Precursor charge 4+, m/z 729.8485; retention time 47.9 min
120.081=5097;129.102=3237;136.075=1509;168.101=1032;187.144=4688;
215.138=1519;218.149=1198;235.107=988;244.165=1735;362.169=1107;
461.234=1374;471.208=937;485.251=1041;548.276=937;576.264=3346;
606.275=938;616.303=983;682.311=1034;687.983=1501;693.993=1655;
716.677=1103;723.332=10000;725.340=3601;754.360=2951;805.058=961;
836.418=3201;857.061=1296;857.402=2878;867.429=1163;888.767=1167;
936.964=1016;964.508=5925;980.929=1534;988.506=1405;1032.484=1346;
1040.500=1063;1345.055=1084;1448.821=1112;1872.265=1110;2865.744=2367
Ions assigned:
218.149	y2 +AK
461.234	y4 +NE
576.264	y5 +D
723.332	y6 +F
362.169	y6++
836.418	y7 +I
235.107	b2 +FS
485.251	b4 +IH
1040.500	b18++
693.993	b18+++
857.061	b22+++
129.102	y1-H2O
616.303	b10-NH3++
725.340	precursor-NH3++++
187.144	internal-TI-CO
215.138	internal-TI
120.081	F immonium
136.075	Y immonium
857.402	b22+++ isotope
First choice: FSIHIETKYEDNKGSNDTIFDNEAK at M+1 (confidence 0.80)
Precursor neutral mass: 2915.365 Da (M+1 peak)

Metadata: The origin of the sample is Homo sapiens. Digestion was done with trypsin. Method used for fragmentation: HCD.